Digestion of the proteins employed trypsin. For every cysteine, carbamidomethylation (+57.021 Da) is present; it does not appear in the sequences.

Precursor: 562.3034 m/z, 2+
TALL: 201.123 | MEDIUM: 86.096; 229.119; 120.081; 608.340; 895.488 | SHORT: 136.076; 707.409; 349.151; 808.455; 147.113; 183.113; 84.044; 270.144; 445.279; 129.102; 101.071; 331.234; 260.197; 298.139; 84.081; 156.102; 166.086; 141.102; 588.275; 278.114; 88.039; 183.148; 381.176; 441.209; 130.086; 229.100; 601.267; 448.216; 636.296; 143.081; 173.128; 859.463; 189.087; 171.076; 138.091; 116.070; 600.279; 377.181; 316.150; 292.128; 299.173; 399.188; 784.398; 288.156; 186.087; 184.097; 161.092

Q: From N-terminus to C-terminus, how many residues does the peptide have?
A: It contains 10 residues.

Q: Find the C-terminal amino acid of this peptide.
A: That is lysine (K).

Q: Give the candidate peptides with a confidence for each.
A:
- DLSTVYNALK - 99%

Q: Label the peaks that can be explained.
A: y1 at 147.11, y2 at 260.20, y3 at 331.23, y4 at 445.28, y5 at 608.34, y6 at 707.41, y7 at 808.46, y8 at 895.49, b2 at 229.12, b3 at 316.15, y1-H2O at 129.10, y1-NH3 at 130.09, b3-H2O at 298.14, b4-H2O at 399.19, a1 at 88.04, a2 at 201.12, a3 at 288.16, internal ST-CO at 161.09, internal ST-H2O at 171.08, internal NA at 186.09, internal ST at 189.09, internal YN at 278.11, internal NAL at 299.17, internal YNA at 349.15, internal VYN at 377.18, internal VYNA at 448.22, K-NH3 immonium at 84.08, L/I immonium at 86.10, Y immonium at 136.08